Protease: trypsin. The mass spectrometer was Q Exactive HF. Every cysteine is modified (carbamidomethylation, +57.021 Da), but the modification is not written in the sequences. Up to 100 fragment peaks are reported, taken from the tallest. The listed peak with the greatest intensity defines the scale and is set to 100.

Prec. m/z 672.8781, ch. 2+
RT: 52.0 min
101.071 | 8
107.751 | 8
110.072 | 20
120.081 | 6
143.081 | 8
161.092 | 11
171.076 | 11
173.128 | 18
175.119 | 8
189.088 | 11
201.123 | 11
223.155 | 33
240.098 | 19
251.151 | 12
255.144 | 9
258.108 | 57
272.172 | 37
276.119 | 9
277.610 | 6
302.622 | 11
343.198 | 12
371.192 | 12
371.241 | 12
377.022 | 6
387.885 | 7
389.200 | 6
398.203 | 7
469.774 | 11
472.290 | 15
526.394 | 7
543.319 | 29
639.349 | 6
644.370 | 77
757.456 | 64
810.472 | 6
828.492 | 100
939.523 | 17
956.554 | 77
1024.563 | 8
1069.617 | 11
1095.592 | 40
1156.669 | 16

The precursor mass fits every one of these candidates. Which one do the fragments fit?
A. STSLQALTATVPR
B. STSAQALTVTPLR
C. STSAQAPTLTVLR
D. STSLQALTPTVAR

A, peptide STSLQALTATVPR. b and y ions matched to peaks: 13 for A, 5 for B, 5 for C and 11 for D.

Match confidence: firm
Peak assignments:
* 101.071 = Q immonium
* 161.092 = a2
* 171.076 = b2-H2O
* 173.128 = int SL-CO
* 175.119 = y1
* 189.088 = b2
* 201.123 = int SL
* 255.144 = y2-NH3
* 258.108 = b3-H2O
* 272.172 = y2
* 276.119 = b3
* 371.192 = b4-H2O
* 371.241 = y3
* 389.200 = b4
* 469.774 = y9-H2O^2
* 472.290 = y4
* 543.319 = y5
* 644.370 = y6
* 757.456 = y7
* 810.472 = y8-H2O
* 828.492 = y8
* 939.523 = y9-NH3
* 956.554 = y9
* 1156.669 = y11